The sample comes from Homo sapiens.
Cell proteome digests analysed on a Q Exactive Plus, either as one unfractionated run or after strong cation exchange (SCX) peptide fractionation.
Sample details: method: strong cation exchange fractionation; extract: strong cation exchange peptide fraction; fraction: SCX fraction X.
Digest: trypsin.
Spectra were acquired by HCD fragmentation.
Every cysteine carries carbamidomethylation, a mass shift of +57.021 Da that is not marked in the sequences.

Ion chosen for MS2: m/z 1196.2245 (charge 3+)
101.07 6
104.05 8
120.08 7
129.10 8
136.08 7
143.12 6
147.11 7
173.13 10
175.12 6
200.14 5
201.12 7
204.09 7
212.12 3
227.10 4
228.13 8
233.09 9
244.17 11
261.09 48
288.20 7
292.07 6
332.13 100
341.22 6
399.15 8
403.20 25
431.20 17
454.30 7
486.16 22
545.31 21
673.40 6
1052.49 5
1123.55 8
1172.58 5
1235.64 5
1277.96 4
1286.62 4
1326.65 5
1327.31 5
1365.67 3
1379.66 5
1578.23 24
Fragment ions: 101.07 is immonium Q, 104.05 is immonium M, 120.08 is immonium F, 129.10 is y1-H2O+, 147.11 is y1+, 173.13 is int TV-CO, 200.14 is int QV-CO, 201.12 is int TV, 227.10 is int PE, 228.13 is int QV, 233.09 is a2+, 244.17 is y2+, 261.09 is b2+, 332.13 is b3+, 399.15 is int PEGD, 403.20 is a4+, 431.20 is b4+, 545.31 is y5+, 673.40 is y6+, 1235.64 is y11+, 1578.23 is y27++
What it could be: {"MEAVPEGDWFCTVCLAQQVEGEFTQKPGFPK selected as M+1": "90%"}
Modified residues: only the fixed ones; Monoisotopic mass: 3584.6414 Da; Explained intensity: 74%; Protein: Bromodomain adjacent to zinc finger domain protein 2A (BAZ2A, Q9UIF9); Taxon: Homo sapiens; Precursor neutral mass: 3585.652 Da (M+1 peak); Stretches of unproven order: M1-E2, P5-E20, G21-Q25, P27-F29